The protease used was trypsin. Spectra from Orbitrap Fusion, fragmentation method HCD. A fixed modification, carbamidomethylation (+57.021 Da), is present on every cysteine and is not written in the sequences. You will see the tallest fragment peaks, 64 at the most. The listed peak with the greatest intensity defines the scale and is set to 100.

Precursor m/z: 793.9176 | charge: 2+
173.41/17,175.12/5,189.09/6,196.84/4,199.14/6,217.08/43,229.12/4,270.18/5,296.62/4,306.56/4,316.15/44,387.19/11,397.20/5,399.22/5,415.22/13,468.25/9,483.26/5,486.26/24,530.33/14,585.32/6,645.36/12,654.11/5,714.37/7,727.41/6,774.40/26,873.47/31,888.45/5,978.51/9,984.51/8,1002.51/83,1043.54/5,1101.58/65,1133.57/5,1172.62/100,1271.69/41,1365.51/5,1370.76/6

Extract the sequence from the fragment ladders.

The uncharged mass of the precursor at m/z 793.9176 (2+) is 1585.821 Da.

The y-ion series, read from the C-terminus, with a start of 19.018 (water plus a proton):
y1 175.12: +156.10 = R
y ion 530.33: +355.21 = a stretch of undetermined residues
y ion 645.36: +115.03 = D
y ion 774.40: +129.04 = E
y ion 873.47: +99.07 = V
y ion 1002.51: +129.04 = E
y ion 1101.58: +99.07 = V
y ion 1172.62: +71.04 = A
y ion 1271.69: +99.07 = V
y ion 1370.76: +99.07 = V
The gap from the last y ion to the whole peptide (MH+) is 216.07, which corresponds to a mass that would fit D + T, or E + S

b ladder, starting at 1.007 for a proton, read from the N-terminus:
b2 217.08: +216.07 = a mass that would fit D + T, or E + S
b3 316.15: +99.07 = V
b4 415.22: +99.07 = V
b5 486.26: +71.04 = A
b6 585.32: +99.06 = V
b7 714.37: +129.05 = E

So far the sequence reads {216.07}VVAVEVED{355.21}R, with masses in place of the unread parts.

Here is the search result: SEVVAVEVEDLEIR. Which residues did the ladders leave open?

- SE: calculated 216.075, observed 216.07
- LEI: calculated 355.211, observed 355.21
Whole peptide: calculated 1585.820 Da, measured 1585.821.

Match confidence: almost certain, 99%
Ions assigned:
175.12  y1
189.09  a2
199.14  VV internal
217.08  b2
229.12  EV internal
270.18  VVA internal
316.15  b3
399.22  EVVA internal
415.22  b4
468.25  b5-18
486.26  b5
530.33  y4
585.32  b6
645.36  y5
714.37  b7
774.40  y6
873.47  y7
984.51  y8-18
1002.51  y8
1101.58  y9
1172.62  y10
1271.69  y11
1370.76  y12